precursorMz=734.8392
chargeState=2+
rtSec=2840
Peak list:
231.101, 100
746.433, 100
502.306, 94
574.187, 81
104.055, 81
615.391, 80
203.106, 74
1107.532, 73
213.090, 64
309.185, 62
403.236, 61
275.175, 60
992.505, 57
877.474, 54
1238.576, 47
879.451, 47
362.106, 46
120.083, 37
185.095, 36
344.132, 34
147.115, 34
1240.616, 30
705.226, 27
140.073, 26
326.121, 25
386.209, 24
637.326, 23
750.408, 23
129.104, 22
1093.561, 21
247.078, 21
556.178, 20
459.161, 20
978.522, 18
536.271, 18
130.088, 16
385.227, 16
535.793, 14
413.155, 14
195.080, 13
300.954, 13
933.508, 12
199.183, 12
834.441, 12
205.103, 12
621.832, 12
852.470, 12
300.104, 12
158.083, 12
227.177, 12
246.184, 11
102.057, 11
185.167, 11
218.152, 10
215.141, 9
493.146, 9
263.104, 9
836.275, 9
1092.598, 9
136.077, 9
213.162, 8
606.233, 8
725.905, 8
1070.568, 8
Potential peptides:
1. ETMDDMMIVQGAK (99%)
Modified residues: none | Molecular formula: C59H101N15O22S3 | Calculated mass: 1467.6408 Da | Precursor error: +15.7 ppm | Matched intensity: 68% | Protein: Demethylmenaquinone methyltransferase (menG, A0A1D2JWW0) | Location: 44-56 | Neutral mass: 1467.664 Da | Order not shown by the fragments: E1-T2
Fragment annotation: {"102.057": "a1", "104.055": "immonium M", "129.104": "y1-H2O", "130.088": "y1-NH3", "147.115": "y1", "185.167": "int IV-CO", "203.106": "a2", "213.090": "b2-H2O", "213.162": "int IV", "218.152": "y2", "231.101": "b2", "247.078": "int MD", "275.175": "y3", "344.132": "b3-H2O", "362.106": "int MDD", "385.227": "y4-H2O", "386.209": "y4-NH3", "403.236": "y4", "459.161": "b4-H2O", "493.146": "int MDDM", "502.306": "y5", "574.187": "b5-H2O", "615.391": "y6", "705.226": "b6-H2O", "746.433": "y7", "836.275": "b7-H2O", "877.474": "y8", "992.505": "y9", "1107.532": "y10", "1238.576": "y11"}

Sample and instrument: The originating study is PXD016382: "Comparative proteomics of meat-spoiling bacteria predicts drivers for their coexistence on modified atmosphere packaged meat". Recorded for this sample: material: bacterial cells; medium: meat simulation medium; time: exponential growth phase. For digestion, trypsin was used. These are HCD spectra acquired on Q Exactive HF-X.